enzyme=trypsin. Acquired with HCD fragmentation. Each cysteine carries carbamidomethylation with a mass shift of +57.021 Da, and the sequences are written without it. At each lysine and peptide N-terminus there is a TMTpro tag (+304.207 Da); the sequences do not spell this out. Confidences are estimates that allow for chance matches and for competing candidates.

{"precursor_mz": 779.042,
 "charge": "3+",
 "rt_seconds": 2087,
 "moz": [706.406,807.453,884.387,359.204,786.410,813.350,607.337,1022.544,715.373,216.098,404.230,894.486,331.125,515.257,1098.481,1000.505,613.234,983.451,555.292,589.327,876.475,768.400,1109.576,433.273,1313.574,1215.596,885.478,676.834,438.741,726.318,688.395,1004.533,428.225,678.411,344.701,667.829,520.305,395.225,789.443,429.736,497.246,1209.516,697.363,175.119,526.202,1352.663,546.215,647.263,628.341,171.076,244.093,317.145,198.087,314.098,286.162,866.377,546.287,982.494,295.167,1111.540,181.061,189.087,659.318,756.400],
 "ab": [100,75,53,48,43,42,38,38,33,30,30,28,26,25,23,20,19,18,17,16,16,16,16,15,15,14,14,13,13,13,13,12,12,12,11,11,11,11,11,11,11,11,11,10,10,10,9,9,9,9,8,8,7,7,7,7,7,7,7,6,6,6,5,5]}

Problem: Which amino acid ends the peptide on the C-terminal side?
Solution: Arginine (R)

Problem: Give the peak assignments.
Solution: internal-TS-H2O = 171.076 | y1 = 175.119 | internal-TS = 189.087 | internal-SQ-H2O = 198.087 | internal-SQ = 216.098 | internal-QD = 244.093 | internal-TSQ = 317.145 | internal-SQD = 331.125 | y3 = 359.204 | y4-H3PO4 = 428.225 | b1 = 433.273 | y5-H3PO4 = 515.257 | b2 = 520.305 | y4 = 526.202 | b3-H2O = 589.327 | b3 = 607.337 | y5 = 613.234 | y6-H3PO4 = 628.341 | a4 = 678.411 | b4-H2O = 688.395 | b4 = 706.406 | y7-H3PO4 = 715.373 | y6 = 726.318 | y8-H3PO4 = 786.410 | b5-H2O = 789.443 | b5 = 807.453 | y7 = 813.350 | y8-H2O = 866.377 | b6-H2O = 876.475 | y8 = 884.387 | y9-H3PO4 = 885.478 | b6 = 894.486 | y9 = 983.451 | y10-H3PO4 = 1000.505 | b7-H2O = 1004.533 | b7 = 1022.544 | y10 = 1098.481 | b8 = 1109.576 | y11-NH3 = 1209.516 | y12-H3PO4 = 1215.596 | y12 = 1313.574 | b10 = 1352.663

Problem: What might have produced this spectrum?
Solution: QSSVTSQSQDVASLSS[Phospho]PSR
Confidence: 98%

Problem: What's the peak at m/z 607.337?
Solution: At m/z 607.337: b3, corresponding to the first 3 residues (QSS), charge 1+.

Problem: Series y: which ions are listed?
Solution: y1, y3, y4, y5, y6, y7, y8, y9, y10 and y12.